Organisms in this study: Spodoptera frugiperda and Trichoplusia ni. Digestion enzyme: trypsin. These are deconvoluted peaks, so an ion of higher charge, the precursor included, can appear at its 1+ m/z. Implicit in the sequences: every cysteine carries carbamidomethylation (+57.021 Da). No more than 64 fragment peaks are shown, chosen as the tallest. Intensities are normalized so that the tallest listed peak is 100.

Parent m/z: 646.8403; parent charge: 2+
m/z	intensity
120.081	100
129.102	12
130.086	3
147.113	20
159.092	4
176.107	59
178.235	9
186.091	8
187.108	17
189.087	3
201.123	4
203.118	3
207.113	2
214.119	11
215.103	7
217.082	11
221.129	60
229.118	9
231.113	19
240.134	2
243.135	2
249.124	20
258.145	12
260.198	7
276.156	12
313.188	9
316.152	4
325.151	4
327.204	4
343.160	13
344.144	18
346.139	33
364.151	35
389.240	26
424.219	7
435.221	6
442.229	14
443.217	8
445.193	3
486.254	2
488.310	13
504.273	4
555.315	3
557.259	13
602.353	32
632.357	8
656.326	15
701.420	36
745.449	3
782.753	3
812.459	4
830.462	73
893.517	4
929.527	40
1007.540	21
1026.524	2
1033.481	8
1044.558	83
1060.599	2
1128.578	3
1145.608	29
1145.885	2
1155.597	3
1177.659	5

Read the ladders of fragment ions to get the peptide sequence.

From precursor m/z 646.8403 and charge 2+, the neutral mass comes to 1291.666 Da.

The y ions, taken from the C-terminus, build up from water plus a proton (19.018):
y1 147.113: +128.095 = K
y2 260.198: +113.085 = L/I
y3 389.240: +129.042 = E
y4 504.273: +115.033 = D
y5 632.357: +128.084 = K
y6 745.449: +113.092 = L/I
y8 1007.540: +262.091 = a mass that would fit D + F, or M + M
y10 1177.659: +170.119 = a mass that would fit A + V, or G + L/I
Gap from the last y ion to MH+: 115.01 = D

Putting the steps together: D{170.119}{262.091}LKDELK. This is not a full sequence. Mass does not tell L from I, so L stands for either.

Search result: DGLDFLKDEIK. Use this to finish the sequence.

170.119: GL, 170.106 by calculation
262.091: DF, 262.095 by calculation
Peptide mass: 1291.666 Da (calculated).

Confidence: near certain
Fragment matches: 120.081 [imm(F)], 389.240 [y3], 1007.540 [y8], 147.113 [y1], 129.102 [y1-H2O], 258.145 [a3], 632.357 [y5], 1033.481 [b9], 260.198 [y2], 1177.659 [y10], 504.273 [y4], 745.449 [y6], 130.086 [y1-NH3], 1128.578 [b10-H2O], 486.254 [y4-H2O]